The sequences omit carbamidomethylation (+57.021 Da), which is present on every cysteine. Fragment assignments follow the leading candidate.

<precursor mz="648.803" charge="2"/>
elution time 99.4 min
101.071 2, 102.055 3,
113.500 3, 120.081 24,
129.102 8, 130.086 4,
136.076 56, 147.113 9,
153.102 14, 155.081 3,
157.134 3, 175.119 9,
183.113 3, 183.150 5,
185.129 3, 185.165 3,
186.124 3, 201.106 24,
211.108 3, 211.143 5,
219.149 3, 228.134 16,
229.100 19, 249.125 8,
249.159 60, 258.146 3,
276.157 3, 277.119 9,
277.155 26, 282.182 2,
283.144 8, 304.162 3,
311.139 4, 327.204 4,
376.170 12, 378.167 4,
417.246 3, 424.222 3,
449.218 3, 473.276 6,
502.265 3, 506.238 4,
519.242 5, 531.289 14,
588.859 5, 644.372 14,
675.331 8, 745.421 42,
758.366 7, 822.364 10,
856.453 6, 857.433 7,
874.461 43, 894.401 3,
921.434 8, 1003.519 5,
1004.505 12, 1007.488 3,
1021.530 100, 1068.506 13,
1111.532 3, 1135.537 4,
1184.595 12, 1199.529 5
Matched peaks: {"immonium E": 102.055, "immonium F": 120.081, "y1-H2O": 129.102, "y1-NH3": 130.086, "y1": 147.113, "a2": 201.106, "b2": 229.100, "y2-H2O": 258.146, "y2": 276.157, "b3": 376.170, "y4": 519.242, "y6": 675.331, "y7-CH4SO": 758.366, "y7": 822.364, "y8-CH4SO": 857.433, "y8": 921.434, "y9-CH4SO": 1004.505, "y9": 1068.506, "y10": 1199.529}
Hits:
1. PMFVM[Oxidation]GVNEEK	99%
PTMs: oxidation on M5
Molecular formula: C56H89N13O18S2
Explained intensity: 25%
Cleavages seen: 8 of 10
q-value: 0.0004
Termini: one end was not made by the enzyme
Stretches of unproven order: G6-V7, N8-E9

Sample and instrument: Cleaved with trypsin. Fragmentation method: HCD.